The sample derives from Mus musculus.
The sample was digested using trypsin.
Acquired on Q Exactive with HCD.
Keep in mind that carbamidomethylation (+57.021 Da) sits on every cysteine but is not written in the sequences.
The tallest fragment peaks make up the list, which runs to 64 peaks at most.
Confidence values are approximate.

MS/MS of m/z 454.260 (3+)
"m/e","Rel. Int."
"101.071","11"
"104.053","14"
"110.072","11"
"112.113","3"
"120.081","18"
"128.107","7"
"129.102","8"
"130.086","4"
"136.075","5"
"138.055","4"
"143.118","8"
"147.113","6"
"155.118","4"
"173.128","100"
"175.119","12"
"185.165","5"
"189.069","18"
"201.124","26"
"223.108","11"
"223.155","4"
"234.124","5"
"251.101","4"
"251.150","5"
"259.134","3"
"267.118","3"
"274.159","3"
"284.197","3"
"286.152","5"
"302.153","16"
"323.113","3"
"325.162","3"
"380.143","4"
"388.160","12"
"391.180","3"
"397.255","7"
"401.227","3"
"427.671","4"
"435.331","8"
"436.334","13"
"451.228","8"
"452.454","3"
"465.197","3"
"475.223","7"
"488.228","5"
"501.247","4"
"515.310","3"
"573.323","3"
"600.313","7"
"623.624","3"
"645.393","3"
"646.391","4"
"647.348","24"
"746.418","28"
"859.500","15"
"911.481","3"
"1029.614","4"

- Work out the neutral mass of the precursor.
  Subtract 1.00728 from the m/z and multiply the result by 3: 1359.758 Da.

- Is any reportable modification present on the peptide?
  Modifications to report: none.

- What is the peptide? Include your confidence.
  TVMGILVSYHIK 99%

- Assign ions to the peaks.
  104.05: immonium M
110.07: immonium H
129.10: y(1)-H2O
130.09: y(1)-NH3
136.08: immonium Y
147.11: y(1)
173.13: a(2)
189.07: int MG
201.12: b(2)
223.11: int SY-CO
223.16: int HI-CO
251.10: int SY
251.15: int HI
284.20: int GIL
302.15: int MGI
388.16: int SYH
397.26: y(3)
501.25: int SYHI
515.31: y(9)^2
647.35: y(5)
746.42: y(6)
859.50: y(7)
1029.61: y(9)

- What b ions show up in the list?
  b2.

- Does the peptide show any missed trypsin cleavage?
  There are none.